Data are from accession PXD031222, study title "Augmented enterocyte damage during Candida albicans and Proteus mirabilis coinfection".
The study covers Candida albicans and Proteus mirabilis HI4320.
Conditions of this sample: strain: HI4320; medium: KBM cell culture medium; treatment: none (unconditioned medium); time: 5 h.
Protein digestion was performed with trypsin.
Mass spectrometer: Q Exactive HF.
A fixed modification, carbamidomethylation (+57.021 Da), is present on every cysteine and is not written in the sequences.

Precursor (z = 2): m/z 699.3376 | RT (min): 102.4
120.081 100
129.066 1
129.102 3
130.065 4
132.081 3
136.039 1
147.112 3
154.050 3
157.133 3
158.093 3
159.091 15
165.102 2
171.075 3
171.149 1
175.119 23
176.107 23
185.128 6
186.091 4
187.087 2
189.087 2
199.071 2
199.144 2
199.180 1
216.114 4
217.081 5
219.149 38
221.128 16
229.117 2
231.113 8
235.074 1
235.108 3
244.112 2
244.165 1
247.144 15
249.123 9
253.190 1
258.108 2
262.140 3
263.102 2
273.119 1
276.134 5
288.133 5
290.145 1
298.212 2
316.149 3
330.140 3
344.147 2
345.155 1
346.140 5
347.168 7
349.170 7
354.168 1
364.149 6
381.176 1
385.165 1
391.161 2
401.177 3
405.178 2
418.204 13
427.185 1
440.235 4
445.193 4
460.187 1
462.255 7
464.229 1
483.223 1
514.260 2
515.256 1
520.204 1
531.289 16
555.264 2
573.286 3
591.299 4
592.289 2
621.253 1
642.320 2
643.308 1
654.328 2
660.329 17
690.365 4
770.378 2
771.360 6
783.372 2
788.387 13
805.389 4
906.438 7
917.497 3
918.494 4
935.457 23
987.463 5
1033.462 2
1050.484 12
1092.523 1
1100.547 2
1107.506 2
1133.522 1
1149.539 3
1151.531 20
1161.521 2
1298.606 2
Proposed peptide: VFTDFQELAGDR
Posterior probability: 99%
Mods: none | Calculated monoisotopic mass: 1396.6623 Da | Precursor mass error: -1.2 ppm | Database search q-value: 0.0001 | Neutral mass: 1396.661 Da
Explained peaks: 120.08 (F immonium), 129.07 (int(AG)), 158.09 (y_1-NH3), 175.12 (y_1), 189.09 (int(TD-CO)), 199.07 (int(TD-H2O)), 217.08 (int(TD)), 219.15 (a_2), 221.13 (int(FT-CO)), 231.11 (int(FT-H2O)), 235.11 (int(DF-CO)), 247.14 (b_2), 249.12 (int(FT)), 258.11 (int(QE)), 263.10 (int(DF)), 273.12 (y_2-NH3), 276.13 (int(FQ)), 290.15 (y_2), 330.14 (y_3-NH3), 346.14 (int(FTD-H2O)), 347.17 (y_3), 364.15 (int(FTD)), 391.16 (int(DFQ)), 401.18 (y_4-NH3), 405.18 (int(FQE)), 418.20 (y_4), 514.26 (y_5-NH3), 520.20 (int(DFQE)), 531.29 (y_5), 642.32 (y_6-H2O), 643.31 (y_6-NH3), 660.33 (y_6), 770.38 (y_7-H2O), 771.36 (y_7-NH3), 788.39 (y_7), 935.46 (y_8), 1033.46 (y_9-NH3), 1050.48 (y_9), 1133.52 (y_10-H2O), 1151.53 (y_10), 1298.61 (y_11)
Another precursor seems to contribute: LALLGFEVDHQR/2 at m/z 699.38, with 185.13 (b_2), 298.21 (b_3), 440.24 (y_3), 555.26 (y_4), 654.33 (y_5), 783.37 (y_6), 987.46 (y_8), 1100.55 (y_9)